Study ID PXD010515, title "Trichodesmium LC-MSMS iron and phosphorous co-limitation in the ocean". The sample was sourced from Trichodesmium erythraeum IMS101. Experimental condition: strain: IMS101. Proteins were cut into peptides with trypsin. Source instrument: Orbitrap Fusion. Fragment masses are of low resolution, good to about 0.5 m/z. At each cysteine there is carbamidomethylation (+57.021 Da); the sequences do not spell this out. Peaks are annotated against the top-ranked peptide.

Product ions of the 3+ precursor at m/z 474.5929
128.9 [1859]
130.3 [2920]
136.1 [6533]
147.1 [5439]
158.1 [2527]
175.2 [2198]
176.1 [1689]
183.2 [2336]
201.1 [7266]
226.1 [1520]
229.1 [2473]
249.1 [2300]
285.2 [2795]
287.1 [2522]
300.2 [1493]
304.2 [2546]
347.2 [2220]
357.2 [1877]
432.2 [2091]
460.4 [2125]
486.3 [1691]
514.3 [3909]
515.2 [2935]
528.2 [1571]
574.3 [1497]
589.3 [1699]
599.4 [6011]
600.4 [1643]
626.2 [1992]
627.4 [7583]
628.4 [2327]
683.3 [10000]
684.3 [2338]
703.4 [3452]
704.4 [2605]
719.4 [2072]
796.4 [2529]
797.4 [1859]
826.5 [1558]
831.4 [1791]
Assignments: 147.1 [y1 +K], 347.2 [y3 +SI], 460.4 [y4 +L], 589.3 [y5 +E], 703.4 [y6 +N], 831.4 [y7 +K], 229.1 [b2 +VE], 719.4 [b6], 574.3 [b5-17], 201.1 [a2]
Best hit: VEFTNKNELSIK [99%]
Molecular formula: C63H104N16O21; Monoisotopic mass: 1420.7562 Da; Error: +0.5 ppm; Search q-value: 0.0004; Neutral mass: 1420.757 Da